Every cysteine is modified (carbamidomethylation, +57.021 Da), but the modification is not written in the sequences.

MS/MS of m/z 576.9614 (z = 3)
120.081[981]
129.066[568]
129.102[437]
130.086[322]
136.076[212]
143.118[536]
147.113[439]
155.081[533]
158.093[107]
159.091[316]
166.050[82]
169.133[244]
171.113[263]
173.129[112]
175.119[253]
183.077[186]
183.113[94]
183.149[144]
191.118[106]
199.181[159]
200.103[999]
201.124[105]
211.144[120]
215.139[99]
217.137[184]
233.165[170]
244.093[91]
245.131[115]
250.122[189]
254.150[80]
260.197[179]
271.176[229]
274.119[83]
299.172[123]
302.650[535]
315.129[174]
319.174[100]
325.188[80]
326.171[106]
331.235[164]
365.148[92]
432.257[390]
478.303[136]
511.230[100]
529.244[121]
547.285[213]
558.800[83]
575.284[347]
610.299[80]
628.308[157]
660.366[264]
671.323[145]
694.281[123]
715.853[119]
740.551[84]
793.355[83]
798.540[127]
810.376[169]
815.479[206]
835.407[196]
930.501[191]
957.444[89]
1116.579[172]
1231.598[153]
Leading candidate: GAAVAQDWDSHLFALK
Conf.: confident, 99%
Runners-up: nothing close
Modified residues: none
Elemental formula: C79H117N21O23
Calculated monoisotopic mass: 1727.8631 Da
Matched intensity: 42%
Bonds covered: 10 of 15
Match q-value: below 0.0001
From protein: Carnitine O palmitoyltransferase 2 (EmuJ_001061200, A0A068YDP1)
Residues: 520-535
Organism: Echinococcus multilocularis
Observed mass: 1727.862 Da
Order taken from the database: G1-A2, A5-D7, S10-L12
Fragment annotation: y1 (147.113), y2 (260.197), y3 (331.235), y4 (478.303), y7 (815.479), y8 (930.501), y9 (1116.579), y9^2 (558.800), y12^2 (715.853), b2 (129.066), b3 (200.103), b4 (299.172), y1-H2O (129.102), y1-NH3 (130.086), a4 (271.176), internal-AQD (315.129), Imm-F (120.081), Imm-W (159.091)
Apparently also in the isolation window: QSVHSGDVFILDLGSR, 3+, precursor 577.30. Ions: y1 (175.119), y3 (319.174), y4 (432.257), y5 (547.285), y6 (660.366), b8 (810.376), b9 (957.444)

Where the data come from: The sample is from Echinococcus multilocularis. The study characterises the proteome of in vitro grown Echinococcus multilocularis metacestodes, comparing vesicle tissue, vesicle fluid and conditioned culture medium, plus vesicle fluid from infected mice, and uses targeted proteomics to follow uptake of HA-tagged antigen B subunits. Sample conditions: material: metacestode vesicle tissue; method: nanoLC C18, Q Exactive, data-dependent label-free. Digestion of the proteins employed trypsin. Fragmentation technique: HCD.